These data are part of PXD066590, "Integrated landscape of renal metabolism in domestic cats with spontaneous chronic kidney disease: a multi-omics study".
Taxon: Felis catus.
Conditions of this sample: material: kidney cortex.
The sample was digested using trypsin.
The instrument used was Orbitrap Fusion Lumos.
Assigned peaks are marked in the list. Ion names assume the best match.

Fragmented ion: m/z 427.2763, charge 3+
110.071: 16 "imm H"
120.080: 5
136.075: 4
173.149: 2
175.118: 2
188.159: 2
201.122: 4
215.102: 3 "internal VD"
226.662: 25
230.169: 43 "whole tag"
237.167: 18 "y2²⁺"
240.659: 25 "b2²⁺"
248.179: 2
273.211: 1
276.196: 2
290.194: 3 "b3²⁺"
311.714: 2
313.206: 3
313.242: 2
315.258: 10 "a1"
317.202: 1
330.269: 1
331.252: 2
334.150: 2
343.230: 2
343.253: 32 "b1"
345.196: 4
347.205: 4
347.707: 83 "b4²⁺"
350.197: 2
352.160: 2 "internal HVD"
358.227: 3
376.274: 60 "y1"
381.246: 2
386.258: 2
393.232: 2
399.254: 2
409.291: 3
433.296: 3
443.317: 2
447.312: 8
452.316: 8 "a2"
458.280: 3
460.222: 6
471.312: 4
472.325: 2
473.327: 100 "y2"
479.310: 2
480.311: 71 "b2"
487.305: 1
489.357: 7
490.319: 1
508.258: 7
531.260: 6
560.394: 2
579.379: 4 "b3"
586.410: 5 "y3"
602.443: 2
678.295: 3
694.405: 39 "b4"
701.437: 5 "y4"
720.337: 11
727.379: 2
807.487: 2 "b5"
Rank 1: (+229.16)-LHVDIPK(+229.16)
ID confidence: 0.98
Calculated monoisotopic mass: 1278.8066 Da
Precursor error: +0.4 ppm
Share of listed intensity explained: 77%
Bond coverage: 6 of 6
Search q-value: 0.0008
Organism: Felis catus
Residues whose order the peaks leave open: none